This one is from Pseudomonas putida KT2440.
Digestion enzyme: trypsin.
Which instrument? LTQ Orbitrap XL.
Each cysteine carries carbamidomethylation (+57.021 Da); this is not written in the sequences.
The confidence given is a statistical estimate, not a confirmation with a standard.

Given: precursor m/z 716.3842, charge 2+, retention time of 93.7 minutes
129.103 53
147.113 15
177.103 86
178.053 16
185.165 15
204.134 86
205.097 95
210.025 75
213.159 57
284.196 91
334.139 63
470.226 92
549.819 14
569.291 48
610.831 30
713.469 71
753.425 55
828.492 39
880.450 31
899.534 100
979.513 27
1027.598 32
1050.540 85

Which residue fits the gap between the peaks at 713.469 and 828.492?
The residue mass of aspartate (D) is 115.027, which matches the gap of 115.023.

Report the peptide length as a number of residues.
13 residues in total.

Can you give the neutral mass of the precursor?
1430.754 Da, calculated as (m/z − 1.00728) × 2.

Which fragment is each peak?
- 129.103: y1-18
- 147.113: y1
- 177.103: a2
- 205.097: b2
- 334.139: b3
- 549.819: y10(2+)
- 713.469: y6
- 828.492: y7
- 899.534: y8
- 1027.598: y9

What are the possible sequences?
GFEAQADSPILRK
Est. probability: 99%
Runners-up: -